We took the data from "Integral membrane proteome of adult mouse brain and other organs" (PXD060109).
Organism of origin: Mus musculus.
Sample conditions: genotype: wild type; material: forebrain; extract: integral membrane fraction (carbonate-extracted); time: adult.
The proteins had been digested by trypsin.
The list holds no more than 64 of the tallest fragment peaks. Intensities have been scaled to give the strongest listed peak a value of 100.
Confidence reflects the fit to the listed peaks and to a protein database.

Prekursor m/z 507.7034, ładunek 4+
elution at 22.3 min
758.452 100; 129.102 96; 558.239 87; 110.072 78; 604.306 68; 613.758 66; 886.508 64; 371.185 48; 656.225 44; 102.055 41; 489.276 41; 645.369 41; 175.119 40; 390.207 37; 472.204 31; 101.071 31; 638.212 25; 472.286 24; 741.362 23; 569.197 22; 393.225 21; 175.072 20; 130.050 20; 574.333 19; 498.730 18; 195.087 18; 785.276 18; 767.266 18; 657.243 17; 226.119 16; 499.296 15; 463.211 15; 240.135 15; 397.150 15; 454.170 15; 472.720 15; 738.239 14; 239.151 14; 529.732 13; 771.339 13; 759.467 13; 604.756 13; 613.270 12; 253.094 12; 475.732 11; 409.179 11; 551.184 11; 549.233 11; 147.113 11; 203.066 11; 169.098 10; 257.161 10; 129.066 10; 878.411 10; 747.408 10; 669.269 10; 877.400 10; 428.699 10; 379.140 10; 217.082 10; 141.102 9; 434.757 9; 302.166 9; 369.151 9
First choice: DSGHGDSEQGDSDHDVTNR, near certain, 99%
PTMs: none
Elemental formula: C76H114N28O38
Precursor mass error: -0.2 ppm
Protein: MKIAA1400 protein (Pcdh10, Q80TE2)
Assigned peaks:
imm(Q): 101.071
imm(E): 102.055
imm(H): 110.072
a2: 175.072
y1: 175.119
GH internal: 195.087
b2: 203.066
SE internal: 217.082
DH internal: 253.094
a4: 369.151
y6²⁺: 371.185
b4-H2O: 379.140
y3: 390.207
b4: 397.150
y7²⁺: 428.699
b5: 454.170
y8-H2O²⁺: 463.211
y4: 489.276
y9²⁺: 529.732
y10-H2O²⁺: 549.233
b6-H2O: 551.184
y10²⁺: 558.239
b6: 569.197
y5: 604.306
y11-H2O²⁺: 613.270
y11-NH3²⁺: 613.758
b7-H2O: 638.212
b7: 656.225
y6: 741.362
b8-H2O: 767.266
b8: 785.276